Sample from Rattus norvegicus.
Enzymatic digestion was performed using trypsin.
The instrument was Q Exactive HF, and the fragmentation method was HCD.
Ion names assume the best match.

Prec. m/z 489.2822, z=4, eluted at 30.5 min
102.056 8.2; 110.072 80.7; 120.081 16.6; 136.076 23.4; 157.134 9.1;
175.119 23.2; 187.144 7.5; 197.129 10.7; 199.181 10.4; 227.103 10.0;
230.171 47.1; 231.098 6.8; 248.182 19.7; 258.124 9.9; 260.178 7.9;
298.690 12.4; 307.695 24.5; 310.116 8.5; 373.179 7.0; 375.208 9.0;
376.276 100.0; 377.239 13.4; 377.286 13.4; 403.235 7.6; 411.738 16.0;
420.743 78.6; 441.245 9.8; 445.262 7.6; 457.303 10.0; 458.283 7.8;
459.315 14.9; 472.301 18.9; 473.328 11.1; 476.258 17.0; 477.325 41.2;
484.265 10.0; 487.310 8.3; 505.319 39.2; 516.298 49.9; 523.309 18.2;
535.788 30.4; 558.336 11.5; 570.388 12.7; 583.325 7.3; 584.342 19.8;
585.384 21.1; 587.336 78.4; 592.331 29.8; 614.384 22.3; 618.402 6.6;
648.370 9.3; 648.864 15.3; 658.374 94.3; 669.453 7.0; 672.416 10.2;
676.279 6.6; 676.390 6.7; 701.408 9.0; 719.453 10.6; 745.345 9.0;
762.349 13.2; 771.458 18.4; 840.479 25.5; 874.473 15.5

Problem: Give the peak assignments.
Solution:
Imm-E	102.056
Imm-H	110.072
internal-EP	227.103
whole tag	230.171
internal-TE	231.098
y3-H2O++	298.690
y3++	307.695
y1	376.276
y5-H2O++	411.738
y5++	420.743
b3	445.262
y2-H2O	459.315
y6-H2O++	476.258
y2	477.325
b4	516.298
y7++	535.788
y8-H2O++	583.325
b5	587.336
y8++	592.331
y3	614.384
b6	658.374
b7	771.458
y5	840.479

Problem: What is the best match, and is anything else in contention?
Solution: [TMT6plex]-ASGAAAIITEPEHTK[TMT6plex] [very strong]

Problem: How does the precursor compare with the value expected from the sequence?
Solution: Since the calculated m/z is 489.2807, the error works out to +3.1 ppm.

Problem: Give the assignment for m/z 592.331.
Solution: The signal at m/z 592.331 is annotated y8++: the last 8 residues (ITEPEHTK), charge 2+.